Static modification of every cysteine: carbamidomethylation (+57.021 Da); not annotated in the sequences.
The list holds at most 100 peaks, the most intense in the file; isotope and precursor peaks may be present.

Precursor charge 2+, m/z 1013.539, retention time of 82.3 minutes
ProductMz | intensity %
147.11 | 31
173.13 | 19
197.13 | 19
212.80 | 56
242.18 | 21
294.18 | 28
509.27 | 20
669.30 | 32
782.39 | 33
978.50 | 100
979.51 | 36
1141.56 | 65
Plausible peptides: {"KLTVNSEIYPVLCGSAFK": "90%"}
Mods: only the fixed ones
Elemental formula: C92H148N22O27S
Observed mass: 2025.063 Da
Order taken from the database: K1-L2, T3-I8, P10-V11, G14-A16
Ion assignments: y1 (147.11) | y2 (294.18) | y5 (509.27) | y6 (669.30) | y7 (782.39) | y9 (978.50) | y10 (1141.56) | b2 (242.18) | y9 M+1 (979.51)

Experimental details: Enzymatic digestion was performed using trypsin. Instrument: Q Exactive HF.